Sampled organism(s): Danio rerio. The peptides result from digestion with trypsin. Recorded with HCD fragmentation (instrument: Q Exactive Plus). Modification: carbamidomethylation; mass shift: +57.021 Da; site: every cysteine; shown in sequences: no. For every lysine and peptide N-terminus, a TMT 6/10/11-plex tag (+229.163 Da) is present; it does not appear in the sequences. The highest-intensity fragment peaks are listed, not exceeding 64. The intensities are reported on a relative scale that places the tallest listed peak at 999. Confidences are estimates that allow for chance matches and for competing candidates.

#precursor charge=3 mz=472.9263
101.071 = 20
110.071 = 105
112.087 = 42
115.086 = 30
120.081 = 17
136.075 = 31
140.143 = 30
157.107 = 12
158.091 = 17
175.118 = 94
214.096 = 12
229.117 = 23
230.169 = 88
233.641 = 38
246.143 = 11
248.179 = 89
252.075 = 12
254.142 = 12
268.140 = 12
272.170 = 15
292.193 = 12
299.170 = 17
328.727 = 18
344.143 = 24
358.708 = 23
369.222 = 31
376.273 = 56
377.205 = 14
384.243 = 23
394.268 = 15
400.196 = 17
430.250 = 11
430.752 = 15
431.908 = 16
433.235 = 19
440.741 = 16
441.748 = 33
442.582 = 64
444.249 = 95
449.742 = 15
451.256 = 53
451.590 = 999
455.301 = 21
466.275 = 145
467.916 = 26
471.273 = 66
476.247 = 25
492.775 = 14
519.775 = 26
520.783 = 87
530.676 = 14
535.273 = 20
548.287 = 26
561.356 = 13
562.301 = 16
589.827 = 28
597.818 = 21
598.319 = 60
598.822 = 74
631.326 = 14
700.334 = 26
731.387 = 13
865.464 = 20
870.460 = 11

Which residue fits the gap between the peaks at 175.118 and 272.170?
The spacing comes out at 97.052. That corresponds to proline (P), residue mass 97.053.

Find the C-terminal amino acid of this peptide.
R, that is, arginine.

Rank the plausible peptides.
  M[Oxidation]ASPYRPPPR (99%)

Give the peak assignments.
175.118 [y1], 272.170 [y2], 369.222 [y3], 466.275 [y4], 233.641 [y4²⁺], 441.748 [y7²⁺], 520.783 [y9²⁺], 377.205 [b1], 535.273 [b3], 476.247 [b6²⁺], 157.107 [y1-H2O], 158.091 [y1-NH3], 865.464 [y7-NH3], 433.235 [y7-NH3²⁺], 384.243 [b2-CH4SO], 471.273 [b3-CH4SO], 731.387 [b5-CH4SO], 451.590 [parent-CH4SO³⁺], 112.087 [R-NH3 immonium], 136.075 [Y immonium], 230.169 [whole tag]

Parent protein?
Tight junction protein 3 (tjp3, A0A8M2BHQ8), residues 439 to 448.

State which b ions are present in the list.
b1, b3 and b6.

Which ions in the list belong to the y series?
y1, y2, y3, y4, y7 and y9.

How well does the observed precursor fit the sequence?
The expected m/z is 472.9255, making the error +1.7 ppm.